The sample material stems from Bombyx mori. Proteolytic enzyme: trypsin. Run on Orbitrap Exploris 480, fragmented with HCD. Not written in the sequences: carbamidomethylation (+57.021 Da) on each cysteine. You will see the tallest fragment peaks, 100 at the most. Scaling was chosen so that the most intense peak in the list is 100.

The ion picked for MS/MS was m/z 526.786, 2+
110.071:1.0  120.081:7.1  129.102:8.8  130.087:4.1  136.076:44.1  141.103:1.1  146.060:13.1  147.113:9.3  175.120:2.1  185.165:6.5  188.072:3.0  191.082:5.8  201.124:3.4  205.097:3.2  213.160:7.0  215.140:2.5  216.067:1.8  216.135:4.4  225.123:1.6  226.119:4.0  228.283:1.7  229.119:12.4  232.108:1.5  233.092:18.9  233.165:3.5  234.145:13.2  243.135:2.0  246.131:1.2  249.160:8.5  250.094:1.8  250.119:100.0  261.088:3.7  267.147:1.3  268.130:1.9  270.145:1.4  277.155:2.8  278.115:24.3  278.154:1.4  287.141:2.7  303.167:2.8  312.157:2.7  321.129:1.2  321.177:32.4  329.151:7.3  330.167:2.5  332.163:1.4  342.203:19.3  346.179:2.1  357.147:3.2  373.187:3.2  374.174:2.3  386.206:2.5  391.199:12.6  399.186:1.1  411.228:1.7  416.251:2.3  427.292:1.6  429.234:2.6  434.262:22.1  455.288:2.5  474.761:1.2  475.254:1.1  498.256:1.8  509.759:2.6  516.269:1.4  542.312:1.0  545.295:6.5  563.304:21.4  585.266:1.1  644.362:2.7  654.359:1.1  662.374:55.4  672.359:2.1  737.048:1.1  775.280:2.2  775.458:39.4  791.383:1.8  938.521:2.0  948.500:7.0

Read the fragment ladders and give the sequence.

Converting the precursor at m/z 526.786 (2+) to neutral mass gives 1051.557 Da.

y series, read from the C-terminus, beginning at water plus a proton (19.018):
y1 147.113: +128.095 = K
y2 234.145: +87.032 = S
y3 321.177: +87.032 = S
y4 434.262: +113.085 = L/I
y5 563.304: +129.042 = E
y6 662.374: +99.070 = V
y7 775.458: +113.084 = L/I
y8 938.521: +163.063 = Y
From the final y ion to the whole peptide (MH+): 114.04 = N

b series (read from the N-terminus; start 1.007, a proton):
b2 278.115: +277.108 = a gap consistent with N + Y
b3 391.199: +113.084 = L/I

Matched to NYIVEISSK, 1051.555 Da calc. The steps do not tell L from I, so the letters chosen there are not shown by the ladders.

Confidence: 99%
Peak labels: 147.11 (y1); 234.15 (y2); 321.18 (y3); 434.26 (y4); 563.30 (y5); 662.37 (y6); 775.46 (y7); 938.52 (y8); 278.12 (b2); 391.20 (b3); 129.10 (y1-H2O); 130.09 (y1-NH3); 216.14 (y2-H2O); 303.17 (y3-H2O); 416.25 (y4-H2O); 545.30 (y5-H2O); 644.36 (y6-H2O); 261.09 (b2-NH3); 373.19 (b3-H2O); 374.17 (b3-NH3); 250.12 (a2); 185.17 (int IV-CO); 201.12 (int IS); 213.16 (int IV); 215.14 (int EI-CO); 225.12 (int EI-H2O); 229.12 (int VE); 243.14 (int EI); 249.16 (int YI-CO); 277.16 (int YI); 312.16 (int EIS-H2O); 330.17 (int EIS); 342.20 (int IVE); 429.23 (int VEIS); 455.29 (int IVEI); 136.08 (Y immonium)